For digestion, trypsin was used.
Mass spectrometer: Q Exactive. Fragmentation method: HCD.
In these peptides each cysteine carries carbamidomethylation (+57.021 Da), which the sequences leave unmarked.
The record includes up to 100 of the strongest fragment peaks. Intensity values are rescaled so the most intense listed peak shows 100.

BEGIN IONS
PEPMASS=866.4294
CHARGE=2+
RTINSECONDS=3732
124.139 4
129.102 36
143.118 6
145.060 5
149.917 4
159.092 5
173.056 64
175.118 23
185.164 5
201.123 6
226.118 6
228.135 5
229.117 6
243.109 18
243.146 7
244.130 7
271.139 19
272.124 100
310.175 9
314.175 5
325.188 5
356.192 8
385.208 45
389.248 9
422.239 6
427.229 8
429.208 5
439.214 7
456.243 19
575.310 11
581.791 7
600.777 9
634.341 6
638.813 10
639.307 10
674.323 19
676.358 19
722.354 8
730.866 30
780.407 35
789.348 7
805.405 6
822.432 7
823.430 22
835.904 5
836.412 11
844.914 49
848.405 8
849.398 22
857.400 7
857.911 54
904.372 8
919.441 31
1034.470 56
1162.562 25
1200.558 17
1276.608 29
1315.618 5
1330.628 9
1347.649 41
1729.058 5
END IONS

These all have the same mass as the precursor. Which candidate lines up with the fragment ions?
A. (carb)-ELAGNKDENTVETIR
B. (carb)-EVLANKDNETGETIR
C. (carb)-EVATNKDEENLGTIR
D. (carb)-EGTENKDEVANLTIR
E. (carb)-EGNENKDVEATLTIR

B, which is (carb)-EVLANKDNETGETIR.

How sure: 90%
Annotated peaks: {"145.060": "a1", "173.056": "b1", "175.118": "y1", "243.146": "NK internal", "244.130": "a2", "272.124": "b2", "385.208": "b3", "389.248": "y3", "429.208": "ANKD internal", "456.243": "b4", "575.310": "y5", "581.791": "y10(2+)", "638.813": "y11(2+)", "674.323": "y12(2+)", "676.358": "y6", "722.354": "y13-17(2+)", "730.866": "y13(2+)", "780.407": "y14(2+)", "805.405": "y7", "857.911": "parent-17(2+)", "919.441": "y8", "1034.470": "y9", "1162.562": "y10", "1276.608": "y11", "1330.628": "y12-17", "1347.649": "y12"}